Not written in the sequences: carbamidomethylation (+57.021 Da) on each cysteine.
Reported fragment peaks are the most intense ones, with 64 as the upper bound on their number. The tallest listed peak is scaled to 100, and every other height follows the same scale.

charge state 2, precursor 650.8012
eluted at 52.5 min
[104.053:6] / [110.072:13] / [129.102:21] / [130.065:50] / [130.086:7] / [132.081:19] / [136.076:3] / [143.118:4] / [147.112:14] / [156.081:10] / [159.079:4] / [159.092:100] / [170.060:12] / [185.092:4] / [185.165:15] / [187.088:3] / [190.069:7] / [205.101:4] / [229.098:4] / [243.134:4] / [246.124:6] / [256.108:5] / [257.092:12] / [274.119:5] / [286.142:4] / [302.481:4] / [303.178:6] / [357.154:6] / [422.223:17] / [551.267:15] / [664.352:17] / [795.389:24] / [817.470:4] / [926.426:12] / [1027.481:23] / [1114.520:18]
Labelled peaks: 147.112 (y1); 422.223 (y4); 551.267 (y5); 664.352 (y6); 795.389 (y7); 926.426 (y8); 1027.481 (y9); 1114.520 (y10); 274.119 (b2); 129.102 (y1-18); 130.086 (y1-17); 256.108 (b2-18); 357.154 (b3-18); 246.124 (a2); 243.134 (int(IE)); 104.053 (imm. M); 159.092 (imm. W)
Proposed sequence: WSTMMIESSTK
Probability correct: 99%
Molecular formula: C55H89N13O19S2; Error: +3.0 ppm; Backbone bonds with an ion: 8 of 10; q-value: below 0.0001; Neutral mass: 1299.588 Da; Order not shown by the fragments: S8-T10

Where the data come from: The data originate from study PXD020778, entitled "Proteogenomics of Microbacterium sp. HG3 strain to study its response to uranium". This sample is of Microbacterium sp. origin. Experimental condition: strain: HG3. Protease used: trypsin. Recorded on Q Exactive HF.